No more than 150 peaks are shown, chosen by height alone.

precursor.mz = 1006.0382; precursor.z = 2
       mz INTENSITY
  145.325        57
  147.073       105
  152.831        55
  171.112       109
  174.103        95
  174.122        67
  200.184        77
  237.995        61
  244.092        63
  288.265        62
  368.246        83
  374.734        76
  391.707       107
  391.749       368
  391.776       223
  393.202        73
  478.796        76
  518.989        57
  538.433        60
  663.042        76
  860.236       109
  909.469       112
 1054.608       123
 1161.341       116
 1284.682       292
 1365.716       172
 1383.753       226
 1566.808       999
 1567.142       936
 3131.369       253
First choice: GIENLTVDDLVAEITPVGR
Match confidence: possible
Not ruled out: none in contention
Explained peaks: b(15)-NH3 at 1566.808; y(12) at 1284.682; y(13) at 1383.753; y(13)-H2O at 1365.716; y(10) at 1054.608; b(2) at 171.112

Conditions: This one is from Schistosoma mansoni. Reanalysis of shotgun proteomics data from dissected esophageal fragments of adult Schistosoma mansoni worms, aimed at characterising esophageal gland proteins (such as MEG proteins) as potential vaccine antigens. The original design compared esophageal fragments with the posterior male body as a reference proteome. Sample conditions: material: esophageal fragment of adult worm; time: adult, 45 days after mouse infection. The sample was digested using trypsin. Instrument of acquisition: Q Exactive HF.